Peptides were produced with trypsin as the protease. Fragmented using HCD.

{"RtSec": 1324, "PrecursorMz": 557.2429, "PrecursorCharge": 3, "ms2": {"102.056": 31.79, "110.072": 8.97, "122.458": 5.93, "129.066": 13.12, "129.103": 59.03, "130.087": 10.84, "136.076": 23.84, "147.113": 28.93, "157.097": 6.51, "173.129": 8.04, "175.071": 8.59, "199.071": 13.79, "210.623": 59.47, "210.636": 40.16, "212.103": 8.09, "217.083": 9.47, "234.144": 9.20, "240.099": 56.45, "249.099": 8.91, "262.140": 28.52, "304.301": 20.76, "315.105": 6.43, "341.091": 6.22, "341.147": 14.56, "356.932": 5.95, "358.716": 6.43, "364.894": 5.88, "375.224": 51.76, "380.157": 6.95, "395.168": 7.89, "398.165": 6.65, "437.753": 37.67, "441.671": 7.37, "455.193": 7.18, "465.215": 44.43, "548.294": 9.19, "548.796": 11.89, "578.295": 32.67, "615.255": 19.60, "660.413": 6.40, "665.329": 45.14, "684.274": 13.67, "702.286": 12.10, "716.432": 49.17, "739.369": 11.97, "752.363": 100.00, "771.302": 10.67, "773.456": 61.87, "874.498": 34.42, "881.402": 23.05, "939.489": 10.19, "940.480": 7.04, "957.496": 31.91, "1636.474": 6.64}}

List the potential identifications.
EHQGYSSESSIC[Carbamidomethyl]ASK (99%)

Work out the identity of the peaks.
147.113 is y1; 234.144 is y2; 465.215 is y4; 578.295 is y5; 665.329 is y6; 752.363 is y7; 881.402 is y8; 395.168 is b3; 615.255 is b5; 702.286 is b6; 129.103 is y1-H2O; 130.087 is y1-NH3; 249.099 is b2-H2O; 684.274 is b6-H2O; 771.302 is b7-H2O; 102.056 is a1; 110.072 is Imm-H; 136.076 is Imm-Y

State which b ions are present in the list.
b3, b5 and b6.

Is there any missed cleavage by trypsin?
No, none.